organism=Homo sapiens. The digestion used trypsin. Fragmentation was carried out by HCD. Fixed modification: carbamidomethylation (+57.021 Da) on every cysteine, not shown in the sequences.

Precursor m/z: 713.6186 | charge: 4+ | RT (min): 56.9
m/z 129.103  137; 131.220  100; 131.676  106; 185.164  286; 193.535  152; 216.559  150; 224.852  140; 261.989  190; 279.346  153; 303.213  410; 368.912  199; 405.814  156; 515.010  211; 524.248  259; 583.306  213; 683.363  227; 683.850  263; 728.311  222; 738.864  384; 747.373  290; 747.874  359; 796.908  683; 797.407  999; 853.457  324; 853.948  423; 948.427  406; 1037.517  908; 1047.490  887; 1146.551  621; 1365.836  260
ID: DWRDLFDVVIVQAEKPNFFNDKR, probability 90%
Formula: C131H195N35O37 | Intensity explained: 69% | Bond coverage: 9 of 22
Fragment assignments:
| m/z | ion |
|---|---|
| 303.213 | y2 |
| 524.248 | b8++ |
| 583.306 | y9++ |
| 683.363 | y11++ |
| 738.864 | y12-NH3++ |
| 747.373 | y12++ |
| 747.874 | y12++ isotope |
| 796.908 | y13++ |
| 797.407 | y13++ isotope |
| 853.457 | y14++ |
| 948.427 | b7 |
| 1037.517 | y8 |
| 1047.490 | b8 |
| 1146.551 | b9 |